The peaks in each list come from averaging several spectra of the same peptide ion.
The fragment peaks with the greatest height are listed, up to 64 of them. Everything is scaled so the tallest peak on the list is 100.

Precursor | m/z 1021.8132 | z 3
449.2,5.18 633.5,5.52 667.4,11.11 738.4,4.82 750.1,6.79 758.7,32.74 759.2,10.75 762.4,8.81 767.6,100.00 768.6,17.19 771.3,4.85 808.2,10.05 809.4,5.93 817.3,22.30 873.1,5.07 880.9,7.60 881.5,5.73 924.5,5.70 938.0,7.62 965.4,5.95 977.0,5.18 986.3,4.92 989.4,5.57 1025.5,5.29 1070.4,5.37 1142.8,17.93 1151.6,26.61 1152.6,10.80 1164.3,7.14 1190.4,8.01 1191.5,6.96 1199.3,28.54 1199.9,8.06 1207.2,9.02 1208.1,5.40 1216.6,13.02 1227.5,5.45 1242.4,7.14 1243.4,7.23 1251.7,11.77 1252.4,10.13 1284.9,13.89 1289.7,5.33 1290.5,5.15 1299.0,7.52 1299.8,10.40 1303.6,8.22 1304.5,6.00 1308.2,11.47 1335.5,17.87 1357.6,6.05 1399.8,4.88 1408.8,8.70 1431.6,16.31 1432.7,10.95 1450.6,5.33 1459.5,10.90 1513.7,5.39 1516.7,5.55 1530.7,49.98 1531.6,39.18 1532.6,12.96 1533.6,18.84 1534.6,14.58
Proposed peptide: DAYVLAEGQNELQVPM[Oxidation]TYTDAAGNTFTK, probability 0.99
Modifications: oxidation on M16
Share of listed intensity explained: 72%
Organism: Escherichia coli
Annotated peaks:
449.2,5.18(b4) 633.5,5.52(n/a) 667.4,11.11(y6) 738.4,4.82(y7) 750.1,6.79(n/a) 758.7,32.74(y14-H2O²⁺ or y14-NH3²⁺) 759.2,10.75(n/a) 762.4,8.81(b7) 767.6,100.00(y14²⁺) 768.6,17.19(n/a) 771.3,4.85(n/a) 808.2,10.05(n/a) 809.4,5.93(n/a) 817.3,22.30(y15²⁺) 873.1,5.07(n/a) 880.9,7.60(y16²⁺) 881.5,5.73(n/a) 924.5,5.70(y9) 938.0,7.62(n/a) 965.4,5.95(n/a) 977.0,5.18(n/a) 986.3,4.92(n/a) 989.4,5.57(n/a) 1025.5,5.29(y10) 1070.4,5.37(b19²⁺) 1142.8,17.93(n/a) 1151.6,26.61(y21²⁺) 1152.6,10.80(n/a) 1164.3,7.14(n/a) 1190.4,8.01(b11) 1191.5,6.96(b11 13C) 1199.3,28.54(b22²⁺) 1199.9,8.06(n/a) 1207.2,9.02(y22-H2O²⁺) 1208.1,5.40(n/a) 1216.6,13.02(n/a) 1227.5,5.45(b23²⁺) 1242.4,7.14(n/a) 1243.4,7.23(n/a) 1251.7,11.77(y23²⁺) 1252.4,10.13(n/a) 1284.9,13.89(b24²⁺) 1289.7,5.33(y12) 1290.5,5.15(y12 13C) 1299.0,7.52(n/a) 1299.8,10.40(n/a) 1303.6,8.22(b12) 1304.5,6.00(b12 13C) 1308.2,11.47(y24²⁺) 1335.5,17.87(b25²⁺) 1357.6,6.05(y25²⁺) 1399.8,4.88(b26-H2O²⁺) 1408.8,8.70(b26²⁺) 1431.6,16.31(b13) 1432.7,10.95(b13 13C) 1450.6,5.33(n/a) 1459.5,10.90(b27²⁺) 1513.7,5.39(b14-NH3) 1516.7,5.55(y14-NH3) 1530.7,49.98(b14) 1531.6,39.18(b14 13C) 1532.6,12.96(n/a) 1533.6,18.84(y14) 1534.6,14.58(y14 13C)

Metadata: The sample was prepared from Escherichia coli. MS/MS fragmentation: CID. Fragments were measured at unit resolution, so match them within 0.5 m/z.